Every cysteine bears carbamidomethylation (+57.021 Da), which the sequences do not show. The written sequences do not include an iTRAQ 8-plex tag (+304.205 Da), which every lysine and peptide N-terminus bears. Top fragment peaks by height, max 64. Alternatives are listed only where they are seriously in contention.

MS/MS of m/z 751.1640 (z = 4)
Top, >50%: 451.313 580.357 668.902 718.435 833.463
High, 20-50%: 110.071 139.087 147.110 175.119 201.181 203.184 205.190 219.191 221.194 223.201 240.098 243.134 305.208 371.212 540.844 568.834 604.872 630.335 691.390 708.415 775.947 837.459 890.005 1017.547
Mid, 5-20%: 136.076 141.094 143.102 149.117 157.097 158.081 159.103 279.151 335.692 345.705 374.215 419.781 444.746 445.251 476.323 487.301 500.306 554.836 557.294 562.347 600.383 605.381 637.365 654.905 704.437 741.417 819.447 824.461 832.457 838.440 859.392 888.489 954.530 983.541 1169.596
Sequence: TKLEQQVDDLEGSLEQEK (confidence 99%)
Chemical formula: C108[13C]21H217N32[15N]3O45
Precursor mass error: -3.8 ppm
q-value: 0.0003
Neutral mass: 3000.627 Da
Fragment ions:
| m/z | ion |
|---|---|
| 451.313 | y1 |
| 580.357 | y2 |
| 708.415 | y3 |
| 837.459 | y4 |
| 419.781 | b2++ |
| 476.323 | b3++ |
| 540.844 | b4++ |
| 604.872 | b5++ |
| 668.902 | b6++ |
| 718.435 | b7++ |
| 775.947 | b8++ |
| 833.463 | b9++ |
| 890.005 | b10++ |
| 954.530 | b11++ |
| 562.347 | y2-H2O |
| 691.390 | y3-NH3 |
| 345.705 | y3-H2O++ |
| 819.447 | y4-H2O |
| 824.461 | b9-H2O++ |
| 1017.547 | b13-H2O++ |
| 243.134 | int LE |

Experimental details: The sample material stems from Sus scrofa domesticus. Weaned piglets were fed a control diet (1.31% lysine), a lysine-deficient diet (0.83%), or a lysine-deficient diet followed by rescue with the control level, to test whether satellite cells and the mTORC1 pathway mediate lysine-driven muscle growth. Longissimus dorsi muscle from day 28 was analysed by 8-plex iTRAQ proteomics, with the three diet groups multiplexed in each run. Sample details: run type: fraction series; strain: Duroc x Landrace x Large White crossbred; material: longissimus dorsi skeletal muscle; multiplexed diets: control (1.31% lysine), lysine deficiency (0.83% lysine), lysine rescue, pooled reference; fraction: 8. Cleavage enzyme: trypsin. Instrument: Orbitrap Fusion, HCD.